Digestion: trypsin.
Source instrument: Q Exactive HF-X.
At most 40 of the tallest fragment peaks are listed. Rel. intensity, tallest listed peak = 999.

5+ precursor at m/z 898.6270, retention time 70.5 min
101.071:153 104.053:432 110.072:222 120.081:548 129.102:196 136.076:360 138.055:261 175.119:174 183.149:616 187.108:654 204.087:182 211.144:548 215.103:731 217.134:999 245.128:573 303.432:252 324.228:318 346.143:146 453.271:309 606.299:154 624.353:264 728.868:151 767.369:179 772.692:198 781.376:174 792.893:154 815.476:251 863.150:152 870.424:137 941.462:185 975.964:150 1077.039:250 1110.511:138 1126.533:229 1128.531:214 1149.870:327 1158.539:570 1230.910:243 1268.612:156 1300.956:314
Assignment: N(+0.98)VMPFPLLEPFNFHDVFQPFYDM(+15.99)IHQAQQAMDAHLQR (strong)
Modified residues: deamidation on N1 and oxidation on M23
Formula: C206H294N52O56S3
Calculated mass: 4488.0918 Da
Precursor neutral mass: 4488.099 Da
Ion assignments: 175.119 y1 | 624.353 y5 | 870.424 y7 | 941.462 y8 | 1268.612 y11 | 767.369 y13^2+ | 1158.539 y19^2+ | 772.692 y19^3+ | 1149.870 y28^3+ | 215.103 b2 | 346.143 b3 | 1126.533 y19-CH4SO^2+ | 187.108 a2 | 183.149 int PL-CO | 211.144 int PL | 217.134 int PF-CO | 245.128 int PF | 324.228 int PLL | 453.271 int PLLE | 101.071 imm Q | 104.053 imm M | 110.072 imm H | 120.081 imm F | 136.076 imm Y